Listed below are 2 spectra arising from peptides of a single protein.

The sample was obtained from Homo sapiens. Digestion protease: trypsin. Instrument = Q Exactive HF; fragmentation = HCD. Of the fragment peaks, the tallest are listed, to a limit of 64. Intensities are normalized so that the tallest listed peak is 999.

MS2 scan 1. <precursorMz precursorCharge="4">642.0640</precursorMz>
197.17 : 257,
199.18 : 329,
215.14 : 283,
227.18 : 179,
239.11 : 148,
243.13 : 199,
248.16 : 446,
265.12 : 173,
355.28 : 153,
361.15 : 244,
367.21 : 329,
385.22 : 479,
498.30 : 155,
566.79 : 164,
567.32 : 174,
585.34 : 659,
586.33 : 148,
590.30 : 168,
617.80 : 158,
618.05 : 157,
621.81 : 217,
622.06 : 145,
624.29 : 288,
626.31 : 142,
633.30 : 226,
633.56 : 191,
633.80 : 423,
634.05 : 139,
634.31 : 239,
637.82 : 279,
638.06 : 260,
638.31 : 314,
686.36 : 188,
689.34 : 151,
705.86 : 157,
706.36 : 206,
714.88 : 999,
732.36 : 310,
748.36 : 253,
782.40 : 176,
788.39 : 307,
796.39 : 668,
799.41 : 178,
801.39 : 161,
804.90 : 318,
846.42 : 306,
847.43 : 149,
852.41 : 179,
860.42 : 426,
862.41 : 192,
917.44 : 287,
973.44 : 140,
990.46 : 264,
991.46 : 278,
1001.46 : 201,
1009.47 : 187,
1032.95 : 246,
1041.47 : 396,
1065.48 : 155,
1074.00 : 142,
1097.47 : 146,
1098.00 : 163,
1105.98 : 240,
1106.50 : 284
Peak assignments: y2 +TK = 248.16; y3 +H = 385.22; y4 +I = 498.30; y5 +S = 585.34; y6 +M(+15.99) = 732.36; y7 +N = 846.42; y18++ = 1041.47; y19++ +E = 1105.98; b3 +KLL = 355.28; b7 = 799.41; b12++ = 686.36; b13++ +G = 714.88; b14++ +M(+31.99) = 796.39; b15++ +Q = 860.42; b16++ +N = 917.44; y3-H2O = 367.21; y5-H2O = 567.32; y18-CH4SO++ = 1009.47; y18-NH3++ = 1032.95; y19-NH3++ = 1097.47; b7-NH3 = 782.40; b13-H2O++ = 705.86; b13-NH3++ = 706.36; precursor-NH3++++ = 637.82; int(LL-CO) = 199.18; int(LE-CO) = 215.14; int(LL) = 227.18; int(HT) = 239.11; int(LE) = 243.13; precursor-NH3++++ isotope = 638.06; precursor-NH3++++ 2nd isotope = 638.31
Interpretation: KLLEGEESRLESGM(+31.99)QNM(+15.99)SIHTK
Assignment confidence: 0.90
Next best: -

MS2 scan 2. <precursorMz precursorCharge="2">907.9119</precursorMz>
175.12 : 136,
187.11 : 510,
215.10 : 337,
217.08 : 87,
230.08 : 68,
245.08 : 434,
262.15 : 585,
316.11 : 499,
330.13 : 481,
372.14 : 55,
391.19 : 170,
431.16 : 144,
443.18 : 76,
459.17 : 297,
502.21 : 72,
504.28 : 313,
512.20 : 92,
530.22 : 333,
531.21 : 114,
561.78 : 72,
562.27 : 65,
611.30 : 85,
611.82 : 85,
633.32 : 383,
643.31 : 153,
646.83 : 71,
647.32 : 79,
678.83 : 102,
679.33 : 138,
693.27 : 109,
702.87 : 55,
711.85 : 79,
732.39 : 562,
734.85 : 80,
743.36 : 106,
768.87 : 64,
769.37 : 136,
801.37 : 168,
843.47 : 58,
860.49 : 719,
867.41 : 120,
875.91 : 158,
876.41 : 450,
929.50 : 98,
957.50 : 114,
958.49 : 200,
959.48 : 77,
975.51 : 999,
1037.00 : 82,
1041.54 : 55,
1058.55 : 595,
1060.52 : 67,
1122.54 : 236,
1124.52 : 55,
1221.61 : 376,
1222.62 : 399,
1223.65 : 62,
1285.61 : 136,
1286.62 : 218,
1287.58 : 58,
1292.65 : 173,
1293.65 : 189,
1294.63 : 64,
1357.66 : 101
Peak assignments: y1 +R = 175.12; y2 +S = 262.15; y4 +LE = 504.28; y5 +E = 633.32; y6 +V = 732.39; y7 +K = 860.49; y8 +N(+0.98) = 975.51; y9 +M(+15.99) = 1122.54; y9++ = 561.78; y10 +Y = 1285.61; y10++ = 643.31; y11++ +A = 678.83; y12++ +E = 743.36; b2 +DV = 215.10; b3 +D = 330.13; b4 +E = 459.17; b5 +A = 530.22; b6 +Y = 693.27; y7-NH3 = 843.47; y8-H2O = 957.50; y8-NH3 = 958.49; y9-CH4SO = 1058.55; y10-CH4SO = 1221.61; y11-CH4SO = 1292.65; y11-CH4SO++ = 646.83; b5-H2O = 512.20; a2 = 187.11; a5 = 502.21; precursor-CH4SO++ = 875.91; int(ES) = 217.08; int(DE) = 245.08; int(DEA) = 316.11; y11-CH4SO++ isotope = 647.32; y11++ isotope = 679.33; y10-CH4SO isotope = 1222.62; y11-CH4SO isotope = 1293.65
Interpretation: DVDEAYM(+15.99)N(+0.98)KVELESR
Assignment confidence: 0.99
Next best: -

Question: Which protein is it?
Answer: Keratin, type II cytoskeletal 8 (KRT8, P05787).

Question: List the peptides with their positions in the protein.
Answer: DVDEAYMNKVELESR (199-213), KLLEGEESRLESGMQNMSIHTK (393-414).

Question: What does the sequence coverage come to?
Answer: Together they cover 37 out of 483 residues (8%).